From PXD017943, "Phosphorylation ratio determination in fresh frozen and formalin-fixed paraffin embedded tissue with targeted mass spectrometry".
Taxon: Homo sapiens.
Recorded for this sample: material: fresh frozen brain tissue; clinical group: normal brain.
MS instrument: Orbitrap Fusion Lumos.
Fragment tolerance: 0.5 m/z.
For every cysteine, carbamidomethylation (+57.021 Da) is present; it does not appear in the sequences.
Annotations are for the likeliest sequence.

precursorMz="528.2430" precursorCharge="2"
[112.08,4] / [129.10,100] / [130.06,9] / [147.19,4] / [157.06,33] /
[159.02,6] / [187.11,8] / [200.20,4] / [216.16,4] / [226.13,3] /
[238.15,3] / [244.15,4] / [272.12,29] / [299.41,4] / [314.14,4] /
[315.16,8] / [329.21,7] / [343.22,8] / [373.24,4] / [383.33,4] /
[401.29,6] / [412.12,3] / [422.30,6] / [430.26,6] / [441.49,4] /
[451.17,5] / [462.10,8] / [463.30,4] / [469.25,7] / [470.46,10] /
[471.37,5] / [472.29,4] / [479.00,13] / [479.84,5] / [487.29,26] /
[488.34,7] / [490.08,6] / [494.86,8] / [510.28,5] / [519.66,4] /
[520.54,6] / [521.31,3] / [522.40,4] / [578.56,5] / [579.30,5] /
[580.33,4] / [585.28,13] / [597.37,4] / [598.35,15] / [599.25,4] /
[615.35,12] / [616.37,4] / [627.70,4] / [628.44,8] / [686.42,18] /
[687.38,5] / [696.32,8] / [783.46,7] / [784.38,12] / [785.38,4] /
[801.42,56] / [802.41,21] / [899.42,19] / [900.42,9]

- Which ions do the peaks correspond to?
  129.10: a2; 801.42: y8-H3PO4; 157.06: b2; 272.12: b3; 487.29: y5-H3PO4; 802.41: y8-H3PO4 isotope; 899.42: y8; 686.42: y7-H3PO4; 585.28: y5; 784.38: y7; 615.35: y6-H3PO4; 343.22: b4; 315.16: a4; 696.32: y6-NH3; 488.34: y5-H3PO4 isotope; 329.21: y3-H3PO4; 430.26: y4-H3PO4; 687.38: y7-H3PO4 isotope; 314.14: y2; 785.38: y7 isotope; 616.37: y6-H3PO4 isotope; 216.16: y2-H3PO4; 147.19: y1

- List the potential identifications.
  GVDAQGTLS[+79.9663]K
ID confidence: 0.95